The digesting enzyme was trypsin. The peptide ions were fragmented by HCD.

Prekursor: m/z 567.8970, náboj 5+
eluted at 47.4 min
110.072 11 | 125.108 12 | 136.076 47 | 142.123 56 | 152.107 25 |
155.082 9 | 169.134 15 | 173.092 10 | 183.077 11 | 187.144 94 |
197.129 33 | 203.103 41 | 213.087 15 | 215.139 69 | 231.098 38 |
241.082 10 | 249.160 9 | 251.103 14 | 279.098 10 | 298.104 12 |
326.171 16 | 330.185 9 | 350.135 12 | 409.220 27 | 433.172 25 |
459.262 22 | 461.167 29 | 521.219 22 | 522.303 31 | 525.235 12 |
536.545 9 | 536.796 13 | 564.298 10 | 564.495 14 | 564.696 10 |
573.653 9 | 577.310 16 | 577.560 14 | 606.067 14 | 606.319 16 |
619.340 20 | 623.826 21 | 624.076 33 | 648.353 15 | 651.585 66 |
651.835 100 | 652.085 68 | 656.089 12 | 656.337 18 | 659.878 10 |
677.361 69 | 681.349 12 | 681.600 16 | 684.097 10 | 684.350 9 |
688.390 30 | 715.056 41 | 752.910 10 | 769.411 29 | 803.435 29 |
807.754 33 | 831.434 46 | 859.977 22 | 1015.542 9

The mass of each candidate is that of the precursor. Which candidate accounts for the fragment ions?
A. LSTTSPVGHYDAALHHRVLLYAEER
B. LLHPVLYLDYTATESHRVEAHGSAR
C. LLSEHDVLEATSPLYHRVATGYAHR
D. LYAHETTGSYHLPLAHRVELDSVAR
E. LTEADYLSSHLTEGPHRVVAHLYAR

E.

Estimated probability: 99%
Annotated peaks:
y3 +YAR	409.220
y4 +L	522.303
y5++ +H	330.185
y11++	659.878
y12++ +G	688.390
y12+++	459.262
y13++ +E	752.910
y14++ +T	803.435
y15++ +L	859.977
y15+++	573.653
y16+++ +H	619.340
y17+++ +S	648.353
y18++ +S	1015.542
y18+++	677.361
y19+++ +L	715.056
y20+++ +Y	769.411
y21+++ +D	807.754
y22+++ +A	831.434
b2 +LT	215.139
b2-H2O	197.129
b3-H2O	326.171
a2	187.144
precursor-H2O^5	564.298
precursor-NH3^5	564.495
int(GP)	155.082
int(TE-CO)	203.103
int(TE-H2O)	213.087
int(TE)	231.098
int(DY-CO)	251.103
int(DY)	279.098
int(ADY)	350.135
imm H	110.072
imm Y	136.076
precursor-NH3^5 M+1	564.696